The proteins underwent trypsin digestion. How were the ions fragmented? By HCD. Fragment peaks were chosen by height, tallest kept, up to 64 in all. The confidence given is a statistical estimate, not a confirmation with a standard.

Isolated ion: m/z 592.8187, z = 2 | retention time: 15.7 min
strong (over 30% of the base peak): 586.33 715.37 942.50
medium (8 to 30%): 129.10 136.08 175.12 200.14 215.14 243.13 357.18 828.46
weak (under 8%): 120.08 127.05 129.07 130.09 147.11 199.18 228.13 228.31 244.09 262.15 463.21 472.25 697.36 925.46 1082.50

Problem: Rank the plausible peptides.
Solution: LENIEPVQSR - 0.99

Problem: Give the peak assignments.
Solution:
| m/z | ion |
|---|---|
| 175.12 | y1 |
| 200.14 | NI-CO internal |
| 215.14 | a2 |
| 228.13 | NI internal |
| 243.13 | b2 |
| 244.09 | EN internal |
| 262.15 | y2 |
| 357.18 | b3 |
| 472.25 | y4-NH3 |
| 586.33 | y5 |
| 697.36 | y6-H2O |
| 715.37 | y6 |
| 828.46 | y7 |
| 942.50 | y8 |

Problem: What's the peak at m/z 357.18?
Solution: What appears at m/z 357.18 is b3, namely the first 3 residues (LEN), charge 1+.

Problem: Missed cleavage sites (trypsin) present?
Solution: No missed cleavages.